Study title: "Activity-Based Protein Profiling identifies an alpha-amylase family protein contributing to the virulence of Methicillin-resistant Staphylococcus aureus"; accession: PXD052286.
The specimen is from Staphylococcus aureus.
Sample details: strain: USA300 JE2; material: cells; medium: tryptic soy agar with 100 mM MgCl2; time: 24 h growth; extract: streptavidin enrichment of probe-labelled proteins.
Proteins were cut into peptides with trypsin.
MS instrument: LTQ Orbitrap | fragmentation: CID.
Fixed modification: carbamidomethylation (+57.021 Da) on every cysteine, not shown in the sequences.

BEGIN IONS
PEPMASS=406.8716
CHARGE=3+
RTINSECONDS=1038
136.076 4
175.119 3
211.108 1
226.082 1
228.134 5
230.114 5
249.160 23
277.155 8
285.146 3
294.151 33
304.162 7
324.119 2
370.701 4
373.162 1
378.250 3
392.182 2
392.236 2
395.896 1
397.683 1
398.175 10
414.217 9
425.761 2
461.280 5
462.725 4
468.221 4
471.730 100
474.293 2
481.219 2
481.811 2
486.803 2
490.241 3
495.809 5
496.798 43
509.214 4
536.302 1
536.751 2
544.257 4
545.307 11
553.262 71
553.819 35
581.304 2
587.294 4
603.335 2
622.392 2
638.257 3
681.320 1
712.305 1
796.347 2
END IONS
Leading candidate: LYDSHELVDK
Estimated confidence: confident, 99%
Chemical formula: C54H83N13O19
Precursor mass error: +0.1 ppm
Bonds covered: 7 of 9
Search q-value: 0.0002
Specificity: one end was not made by the enzyme
Annotation:
ion	m/z
y8++	471.73
y9++	553.26
a2+	249.16
y7++	414.22
b2+	277.16
y6++	370.70
y8-H2O++	462.73
imm Y	136.08
y9-H2O++	544.26
y5+	603.34
b3+	392.18
b9++	536.75
y4+	474.29
b6++	373.16